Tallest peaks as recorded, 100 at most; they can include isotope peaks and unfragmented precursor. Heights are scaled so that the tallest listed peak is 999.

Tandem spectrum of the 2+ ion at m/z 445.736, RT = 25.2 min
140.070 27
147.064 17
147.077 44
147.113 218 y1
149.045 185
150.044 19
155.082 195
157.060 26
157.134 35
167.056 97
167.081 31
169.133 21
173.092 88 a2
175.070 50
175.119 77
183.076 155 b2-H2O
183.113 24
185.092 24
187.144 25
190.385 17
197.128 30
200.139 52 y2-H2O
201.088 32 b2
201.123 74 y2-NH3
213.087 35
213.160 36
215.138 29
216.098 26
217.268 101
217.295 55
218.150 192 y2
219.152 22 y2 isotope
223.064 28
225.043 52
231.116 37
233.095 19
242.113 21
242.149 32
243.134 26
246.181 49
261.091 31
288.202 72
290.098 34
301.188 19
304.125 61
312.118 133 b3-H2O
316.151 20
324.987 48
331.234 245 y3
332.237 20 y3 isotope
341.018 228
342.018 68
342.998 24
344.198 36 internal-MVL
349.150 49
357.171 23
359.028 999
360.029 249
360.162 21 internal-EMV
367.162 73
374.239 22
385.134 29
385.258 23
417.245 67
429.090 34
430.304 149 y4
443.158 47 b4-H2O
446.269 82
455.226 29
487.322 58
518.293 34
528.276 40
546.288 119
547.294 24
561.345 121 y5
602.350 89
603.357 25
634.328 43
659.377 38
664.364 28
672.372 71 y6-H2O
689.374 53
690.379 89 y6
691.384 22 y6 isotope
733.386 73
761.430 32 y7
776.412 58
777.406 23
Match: EAEMVLAK
Reliability: near certain, 99%
Next best: none in contention
Theoretical neutral mass: 889.4579 Da
Matched intensity: 29%
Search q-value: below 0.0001
Observed mass: 889.457 Da
Stretches of unproven order: none

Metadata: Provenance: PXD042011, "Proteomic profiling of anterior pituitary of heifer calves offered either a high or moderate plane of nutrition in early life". Sample species: Bos taurus. Protease used: trypsin. Run on Q Exactive HF, fragmented with HCD.